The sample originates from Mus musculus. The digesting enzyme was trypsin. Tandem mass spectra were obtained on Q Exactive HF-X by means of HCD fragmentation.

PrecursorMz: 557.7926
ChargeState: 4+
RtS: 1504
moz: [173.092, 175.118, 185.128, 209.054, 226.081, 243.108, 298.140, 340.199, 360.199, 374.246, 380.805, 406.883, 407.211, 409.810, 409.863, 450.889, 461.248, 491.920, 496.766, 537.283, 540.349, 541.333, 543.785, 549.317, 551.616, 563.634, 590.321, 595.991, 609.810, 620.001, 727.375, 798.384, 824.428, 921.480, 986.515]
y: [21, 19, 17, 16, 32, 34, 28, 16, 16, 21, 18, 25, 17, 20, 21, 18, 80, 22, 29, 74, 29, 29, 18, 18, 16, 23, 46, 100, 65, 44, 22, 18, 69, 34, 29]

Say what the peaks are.
175.118 (y1), 374.246 (y3), 590.321 (y5), 727.375 (y6), 824.428 (y7), 921.480 (y8), 461.248 (y8 2+), 496.766 (y9 2+), 609.810 (y11 2+), 406.883 (y11 3+), 563.634 (y16 3+), 595.991 (y17 3+), 243.108 (b2), 226.081 (b2-NH3)

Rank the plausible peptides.
NQEAPLGTKAPEAPPHSEKAR - 99%